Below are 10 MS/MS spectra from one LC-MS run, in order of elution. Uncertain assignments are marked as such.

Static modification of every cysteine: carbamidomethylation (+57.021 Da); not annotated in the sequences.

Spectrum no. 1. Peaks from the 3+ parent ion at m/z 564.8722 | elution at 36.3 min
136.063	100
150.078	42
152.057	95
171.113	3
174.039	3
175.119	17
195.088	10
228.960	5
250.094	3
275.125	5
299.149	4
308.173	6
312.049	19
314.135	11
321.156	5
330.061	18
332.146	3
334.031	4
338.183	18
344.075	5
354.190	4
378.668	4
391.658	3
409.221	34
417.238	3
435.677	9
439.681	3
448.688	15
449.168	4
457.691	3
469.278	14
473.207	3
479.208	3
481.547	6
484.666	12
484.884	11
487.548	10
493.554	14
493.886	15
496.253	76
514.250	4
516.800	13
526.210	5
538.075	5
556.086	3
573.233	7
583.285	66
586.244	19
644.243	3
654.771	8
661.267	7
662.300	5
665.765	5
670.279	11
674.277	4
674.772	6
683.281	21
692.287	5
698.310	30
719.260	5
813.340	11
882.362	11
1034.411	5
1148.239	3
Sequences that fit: {"IGHHS[Phospho]TS[Phospho]DDSSAYR": "65%", "IGHHS[Phospho]T[Phospho]SDDSSAYR": "15%", "IGHHST[Phospho]S[Phospho]DDSSAYR": "15%"}
Peaks accounted for for the first candidate: 175.119 is y1 | 338.183 is y2 | 409.221 is y3 | 496.253 is y4 | 583.285 is y5 | 698.310 is y6 | 813.340 is y7 | 171.113 is b2 | 308.173 is b3 | 321.156 is y2-NH3 | 882.362 is y8-H3PO4 | 644.243 is y11-H3PO4 2+ | 514.250 is b5-H3PO4 | 391.658 is b7-H3PO4 2+ | 449.168 is b8-H3PO4 2+ | 332.146 is int. GHH

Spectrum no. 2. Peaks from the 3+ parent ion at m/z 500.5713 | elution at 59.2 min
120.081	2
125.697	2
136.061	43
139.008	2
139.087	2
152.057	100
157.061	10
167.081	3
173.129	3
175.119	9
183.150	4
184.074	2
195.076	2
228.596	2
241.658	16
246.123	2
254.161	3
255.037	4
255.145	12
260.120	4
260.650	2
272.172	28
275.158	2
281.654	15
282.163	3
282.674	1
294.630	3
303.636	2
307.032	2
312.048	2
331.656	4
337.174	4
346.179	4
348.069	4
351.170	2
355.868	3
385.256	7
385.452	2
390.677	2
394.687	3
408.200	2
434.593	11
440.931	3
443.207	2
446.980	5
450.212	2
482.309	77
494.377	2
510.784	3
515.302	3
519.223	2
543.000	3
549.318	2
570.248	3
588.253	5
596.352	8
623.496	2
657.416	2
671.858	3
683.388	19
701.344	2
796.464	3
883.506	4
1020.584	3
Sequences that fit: {"SS[Phospho]PQHSLSNPLPR": "80%", "S[Phospho]SPQHSLSNPLPR": "15%"}
Peaks accounted for for the first candidate: 175.119 is y1 | 272.172 is y2 | 385.256 is y3 | 482.309 is y4 | 241.658 is y4 2+ | 596.352 is y5 | 683.388 is y6 | 796.464 is y7 | 883.506 is y8 | 510.784 is y9 2+ | 255.037 is b2 | 254.161 is y2-H2O | 255.145 is y2-NH3 | 157.061 is b2-H3PO4 | 260.120 is b5-H3PO4 2+ | 303.636 is b6-H3PO4 2+ | 450.212 is int. PQHS

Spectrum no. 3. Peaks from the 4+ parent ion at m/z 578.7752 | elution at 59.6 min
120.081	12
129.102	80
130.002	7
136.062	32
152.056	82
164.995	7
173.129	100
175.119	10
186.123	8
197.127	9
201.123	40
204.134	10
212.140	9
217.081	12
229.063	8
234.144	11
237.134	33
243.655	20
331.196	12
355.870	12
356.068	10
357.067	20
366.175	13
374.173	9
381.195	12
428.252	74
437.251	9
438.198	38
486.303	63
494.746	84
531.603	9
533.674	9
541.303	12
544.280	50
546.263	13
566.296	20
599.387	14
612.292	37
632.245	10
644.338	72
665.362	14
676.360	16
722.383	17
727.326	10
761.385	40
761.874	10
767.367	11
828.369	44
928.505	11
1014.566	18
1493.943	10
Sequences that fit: {"SLVHEVGKPPQDVTDDS[Phospho]PPSK": "98%"}
Peaks accounted for: 234.144 is y2 | 331.196 is y3 | 428.252 is y4 | 201.123 is b2 | 437.251 is b4 | 566.296 is b5 | 665.362 is b6 | 722.383 is b7 | 644.338 is b12 2+ | 129.102 is y1-H2O | 727.326 is y7-H3PO4 | 828.369 is y8-H3PO4 | 173.129 is a2 | 366.175 is int. VHE | 438.198 is int. PPQD

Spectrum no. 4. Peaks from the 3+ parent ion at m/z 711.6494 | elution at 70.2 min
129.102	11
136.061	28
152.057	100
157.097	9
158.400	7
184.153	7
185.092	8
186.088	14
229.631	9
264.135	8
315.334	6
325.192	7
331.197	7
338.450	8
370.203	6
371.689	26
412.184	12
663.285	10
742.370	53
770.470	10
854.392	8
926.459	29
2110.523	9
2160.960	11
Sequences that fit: {"ANLACS[Phospho]PLGGGEPSPGAGEPSK": "60%", "another sequence or form": "40%"}
Peaks accounted for: 331.197 is y3 | 742.370 is y8 | 371.689 is y8 2+ | 926.459 is y10 | 186.088 is b2 | 370.203 is b4 | 129.102 is y1-H2O | 157.097 is y3-H2O 2+ | 412.184 is int. PGAGE

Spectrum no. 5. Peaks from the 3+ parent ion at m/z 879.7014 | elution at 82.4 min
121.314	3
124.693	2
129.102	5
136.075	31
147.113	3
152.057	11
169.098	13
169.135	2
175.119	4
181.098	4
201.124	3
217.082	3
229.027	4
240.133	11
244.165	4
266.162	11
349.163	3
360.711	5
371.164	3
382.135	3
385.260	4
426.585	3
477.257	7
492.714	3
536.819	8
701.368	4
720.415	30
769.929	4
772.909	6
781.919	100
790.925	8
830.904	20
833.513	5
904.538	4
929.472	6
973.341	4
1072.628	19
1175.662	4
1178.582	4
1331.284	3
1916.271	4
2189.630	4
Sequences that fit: {"VPS[Phospho]YDS[Phospho]FDSEDYPAALPNHKPK": "25%", "VPS[Phospho]Y[Phospho]DSFDSEDYPAALPNHKPK": "25%", "VPSY[Phospho]DS[Phospho]FDSEDYPAALPNHKPK": "20%", "another sequence or form": "30%"}
Peaks accounted for for the first candidate: 147.113 is y1 | 244.165 is y2 | 720.415 is y6 | 360.711 is y6 2+ | 904.538 is y8 | 1072.628 is y10 | 536.819 is y10 2+ | 129.102 is y1-H2O | 973.341 is b8-H3PO4 | 169.135 is a2 | 240.133 is int. PAA | 349.163 is int. PNH | 477.257 is int. PNHK | 136.075 is Y immonium

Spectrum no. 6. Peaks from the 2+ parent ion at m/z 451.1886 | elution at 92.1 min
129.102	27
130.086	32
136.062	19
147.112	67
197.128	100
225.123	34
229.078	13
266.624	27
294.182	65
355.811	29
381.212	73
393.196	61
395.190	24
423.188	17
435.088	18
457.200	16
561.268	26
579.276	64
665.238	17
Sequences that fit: {"[Gln->pyro-Glu]-QLS[Phospho]ESFK": "99%"}
Peaks accounted for: 147.112 is y1 | 294.182 is y2 | 381.212 is y3 | 225.123 is b2 | 129.102 is y1-H2O | 130.086 is y1-NH3 | 579.276 is y5-H3PO4 | 423.188 is b4-H3PO4 | 197.128 is a2

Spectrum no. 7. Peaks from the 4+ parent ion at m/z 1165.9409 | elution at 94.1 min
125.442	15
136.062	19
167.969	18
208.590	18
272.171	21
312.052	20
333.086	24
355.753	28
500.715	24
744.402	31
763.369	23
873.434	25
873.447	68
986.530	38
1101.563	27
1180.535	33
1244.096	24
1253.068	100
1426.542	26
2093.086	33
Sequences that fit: {"HTTQMS[Phospho]DEEEDDDGCDLFADS[Phospho]EKEEEDIEDIEENTRPK": "25%", "HT[Phospho]TQMSDEEEDDDGCDLFADS[Phospho]EKEEEDIEDIEENTRPK": "15%", "HTT[Phospho]QMSDEEEDDDGCDLFADS[Phospho]EKEEEDIEDIEENTRPK": "10%", "another sequence or form": "50%"}
Peaks accounted for for the first candidate: 744.402 is y6 | 873.447 is y7 | 986.530 is y8 | 1101.563 is y9 | 1253.068 is y21-H3PO4 2+ | 333.086 is int. DGC

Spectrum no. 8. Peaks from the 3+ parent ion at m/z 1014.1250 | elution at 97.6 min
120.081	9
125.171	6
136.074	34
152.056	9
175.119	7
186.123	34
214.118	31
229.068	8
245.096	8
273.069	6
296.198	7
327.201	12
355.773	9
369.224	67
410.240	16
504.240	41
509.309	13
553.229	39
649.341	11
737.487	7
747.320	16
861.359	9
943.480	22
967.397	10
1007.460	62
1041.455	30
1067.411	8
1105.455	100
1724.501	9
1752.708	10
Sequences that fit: {"NVLTVGSVSSEELDENYVPM[Oxidation]NPNS[Phospho]PPR": "90%"}
Peaks accounted for: 175.119 is y1 | 369.224 is y3 | 747.320 is y6 | 861.359 is y7 | 1105.455 is y9 | 553.229 is y9 2+ | 214.118 is b2 | 327.201 is b3 | 649.341 is y6-H3PO4 | 1007.460 is y9-H3PO4 | 1041.455 is y9-CH4SO | 504.240 is y9-H3PO4 2+ | 410.240 is b4-H2O | 509.309 is b5-H2O | 186.123 is a2 | 245.096 is int. PM[Oxidation] | 136.074 is Y immonium

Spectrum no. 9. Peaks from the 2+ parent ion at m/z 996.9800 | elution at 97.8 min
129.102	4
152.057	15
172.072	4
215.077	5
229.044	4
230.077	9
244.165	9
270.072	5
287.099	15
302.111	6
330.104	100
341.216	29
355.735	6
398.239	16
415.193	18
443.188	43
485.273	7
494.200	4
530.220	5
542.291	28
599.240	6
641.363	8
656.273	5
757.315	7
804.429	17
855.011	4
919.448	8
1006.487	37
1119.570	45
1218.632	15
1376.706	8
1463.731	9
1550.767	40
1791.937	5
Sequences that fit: {"QNEASSHIQDDMHLVIR": "60%", "another sequence or form": "40%"}
Peaks accounted for: 1376.706 is y11 | 1463.731 is y12 | 1550.767 is y13 | 443.188 is b4 | 530.220 is b5 | 599.240 is b6-H2O | 415.193 is a4

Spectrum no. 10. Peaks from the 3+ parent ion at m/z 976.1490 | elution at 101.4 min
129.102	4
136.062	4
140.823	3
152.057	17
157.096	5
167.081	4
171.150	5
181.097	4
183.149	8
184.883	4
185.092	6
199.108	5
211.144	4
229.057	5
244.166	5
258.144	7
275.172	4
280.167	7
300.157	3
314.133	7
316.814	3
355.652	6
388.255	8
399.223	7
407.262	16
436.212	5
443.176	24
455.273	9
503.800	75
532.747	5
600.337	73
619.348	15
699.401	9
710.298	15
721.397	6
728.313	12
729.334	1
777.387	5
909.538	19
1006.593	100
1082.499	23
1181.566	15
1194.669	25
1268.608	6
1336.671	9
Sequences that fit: {"SPEEPSTPGTVVSS[Phospho]PSISTPPIVPDIQK": "65%", "SPEEPSTPGTVVSSPS[Phospho]ISTPPIVPDIQK": "25%"}
Peaks accounted for for the first candidate: 275.172 is y2 | 388.255 is y3 | 600.337 is y5 | 699.401 is y6 | 909.538 is y8 | 455.273 is y8 2+ | 1006.593 is y9 | 503.800 is y9 2+ | 1194.669 is y11 | 185.092 is b2 | 314.133 is b3 | 443.176 is b4 | 728.313 is b7 | 1082.499 is b11 | 1181.566 is b12 | 1268.608 is b13 | 129.102 is y1-H2O | 258.144 is y2-NH3 | 167.081 is b2-H2O | 710.298 is b7-H2O | 157.096 is a2 | 181.097 is int. TP-H2O | 183.149 is int. PI-CO | 199.108 is int. TP | 211.144 is int. PI | 399.223 is int. ISTP | 407.262 is int. PPIV | 619.348 is int. PPIVPD

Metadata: The sample is from Homo sapiens. The study asks how bone marrow adipocytes change the signalling of acute lymphoblastic leukaemia cells. Nalm-6 cells were co-cultured with 3T3-L1 adipocytes or pre-adipocytes for 24 or 72 h, then profiled by label-free phosphoproteomics. There were two biological replicates per condition, each injected twice. Digestion: trypsin. These spectra were measured on Q Exactive.